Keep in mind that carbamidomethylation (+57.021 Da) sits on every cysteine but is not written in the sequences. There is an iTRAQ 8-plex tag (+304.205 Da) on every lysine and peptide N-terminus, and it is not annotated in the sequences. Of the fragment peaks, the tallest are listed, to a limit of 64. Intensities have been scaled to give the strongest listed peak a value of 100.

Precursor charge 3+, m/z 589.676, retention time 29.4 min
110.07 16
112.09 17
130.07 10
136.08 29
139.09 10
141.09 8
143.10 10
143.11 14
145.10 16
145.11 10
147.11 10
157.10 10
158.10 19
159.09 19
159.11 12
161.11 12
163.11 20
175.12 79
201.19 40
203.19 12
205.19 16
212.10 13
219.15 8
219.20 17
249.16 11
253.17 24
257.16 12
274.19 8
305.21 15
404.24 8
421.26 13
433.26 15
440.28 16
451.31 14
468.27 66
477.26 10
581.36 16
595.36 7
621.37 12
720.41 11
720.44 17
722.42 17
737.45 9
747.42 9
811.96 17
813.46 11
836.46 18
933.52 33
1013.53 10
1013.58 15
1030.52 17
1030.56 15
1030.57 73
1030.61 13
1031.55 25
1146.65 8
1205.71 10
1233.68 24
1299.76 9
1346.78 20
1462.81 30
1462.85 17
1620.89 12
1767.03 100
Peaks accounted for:
  175.12 y1+ +R
  274.19 y2+ +V
  421.26 y3+ +F
  621.37 y5+ +SL
  722.42 y6+ +T
  836.46 y7+ +N
  933.52 y8+ +P
  1030.57 y9+ +P
  1299.76 y11+ +LR
  468.27 b1+ +Y
  581.36 b2+ +L
  737.45 b3+ +R
  1146.65 b7+
  1233.68 b8+ +S
  1346.78 b9+ +L
  747.42 b10++ +F
  158.10 y1-NH3+
  257.16 y2-NH3+
  404.24 y3-NH3+
  1013.53 y9-NH3+
  720.44 b3-NH3+
  440.28 a1+
  1767.03 precursor+
  212.10 int. PN
  136.08 imm Y
  305.21 cleaved tag
Peptide: YLRPPNTSLFVR, 99%
Modified residues: only the fixed ones; Molecular formula: C75[13C]7H131N22[15N]O20; Calculated monoisotopic mass: 1766.0146 Da; Backbone bonds with an ion: 11 of 11; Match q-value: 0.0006; Protein match: RRM domain-containing protein (SRSF10, A0ABI8ABJ2); Protein positions: 4-15; Protein's organism: Felis catus; Neutral mass: 1766.006 Da; Residues whose order the peaks leave open: none

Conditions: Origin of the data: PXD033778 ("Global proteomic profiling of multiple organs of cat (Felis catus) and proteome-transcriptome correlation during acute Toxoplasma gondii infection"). Source organism: Felis catus. Recorded for this sample: time: 7 days post-infection. Proteolysis was carried out with trypsin. Instrument used: TripleTOF 5600.